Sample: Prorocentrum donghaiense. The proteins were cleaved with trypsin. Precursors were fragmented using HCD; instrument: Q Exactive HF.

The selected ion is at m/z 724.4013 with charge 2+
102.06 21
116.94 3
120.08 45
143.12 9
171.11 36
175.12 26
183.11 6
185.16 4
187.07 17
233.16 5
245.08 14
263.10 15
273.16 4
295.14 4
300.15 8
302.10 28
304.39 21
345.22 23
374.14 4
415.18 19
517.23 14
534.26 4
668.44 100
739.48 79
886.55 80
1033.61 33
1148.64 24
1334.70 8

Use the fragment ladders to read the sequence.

At charge 2+, a precursor m/z of 724.4013 gives a neutral mass of 1446.788 Da.

For the y series, read from the C-terminus and start from water plus a proton (19.018):
y1 175.12: +156.10 = R
y3 345.22: +170.10 = maybe A + V, or G + L/I; order not shown
y ion 668.44: +323.22 = an unassigned stretch
y ion 739.48: +71.04 = A
y ion 886.55: +147.07 = F
y ion 1033.61: +147.06 = F
y ion 1148.64: +115.03 = D
y ion 1334.70: +186.06 = maybe W, or A + D, or E + G; order not shown
Intact peptide (MH+) less the final y ion: 113.10 = L/I

b ions in order from the N-terminus, measured from a proton (1.007):
b2 171.11: +170.10 = maybe A + V, or G + L/I; order not shown
b3 300.15: +129.04 = E
b4 415.18: +115.03 = D

The complement of y 1334.70 lies 57.01 from b 171.11: G

The steps fix LGEDFFA<gap 323.22><gap 170.10>R, where a mass stands for residues that they leave open. L = Leu or Ile.

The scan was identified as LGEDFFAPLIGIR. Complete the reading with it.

- PLI: calculated 323.221, observed 323.22
- GI: calculated 170.106, observed 170.10
Total: 1446.787 Da calculated, 1446.788 Da from the precursor.

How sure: very high
Peak assignments: y6 (668.44) | y8 (886.55) | y7 (739.48) | immonium F (120.08) | b2 (171.11) | y9 (1033.61) | int GED (302.10) | y1 (175.12) | y10 (1148.64) | y3 (345.22) | immonium E (102.06) | b4 (415.18) | int GE (187.07) | int DF (263.10) | int ED (245.08) | a2 (143.12) | y12 (1334.70) | b3 (300.15) | int FF (295.14)